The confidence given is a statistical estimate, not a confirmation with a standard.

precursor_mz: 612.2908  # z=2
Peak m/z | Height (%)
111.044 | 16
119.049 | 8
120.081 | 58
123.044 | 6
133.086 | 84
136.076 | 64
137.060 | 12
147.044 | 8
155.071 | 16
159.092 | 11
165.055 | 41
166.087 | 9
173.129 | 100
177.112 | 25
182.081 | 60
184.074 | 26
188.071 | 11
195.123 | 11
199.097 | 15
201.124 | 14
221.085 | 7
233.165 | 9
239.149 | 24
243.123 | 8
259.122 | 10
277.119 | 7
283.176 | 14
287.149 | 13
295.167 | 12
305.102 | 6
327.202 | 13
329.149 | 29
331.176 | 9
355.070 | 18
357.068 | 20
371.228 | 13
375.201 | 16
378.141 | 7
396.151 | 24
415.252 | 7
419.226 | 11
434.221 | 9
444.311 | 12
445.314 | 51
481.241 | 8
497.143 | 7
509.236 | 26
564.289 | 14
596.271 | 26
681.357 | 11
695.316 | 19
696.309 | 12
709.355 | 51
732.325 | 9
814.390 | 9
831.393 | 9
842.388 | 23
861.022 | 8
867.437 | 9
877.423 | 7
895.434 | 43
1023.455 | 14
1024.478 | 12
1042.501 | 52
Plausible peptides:
1. TVEEHIWFY (0.70)
2. TVEEHLWFY (0.30)
Explained peaks (first sequence): 120.081 = immonium F; 136.076 = immonium Y; 159.092 = immonium W; 173.129 = a2; 182.081 = y1; 201.124 = b2; 329.149 = y2; 378.141 = EEH-18 internal; 396.151 = EEH internal; 509.236 = EEHI internal; 596.271 = b5; 681.357 = a6; 709.355 = b6; 867.437 = a7; 877.423 = b7-18; 895.434 = b7; 1023.455 = y7; 1042.501 = b8

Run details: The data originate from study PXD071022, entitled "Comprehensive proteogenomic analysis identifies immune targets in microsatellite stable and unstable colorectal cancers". Organism of origin: Homo sapiens. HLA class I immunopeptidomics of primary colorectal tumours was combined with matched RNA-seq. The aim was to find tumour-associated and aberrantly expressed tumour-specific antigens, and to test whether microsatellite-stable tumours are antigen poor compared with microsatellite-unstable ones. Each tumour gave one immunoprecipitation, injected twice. Peptides analyzed as is, no protease digest. Spectra were acquired on Orbitrap Ascend.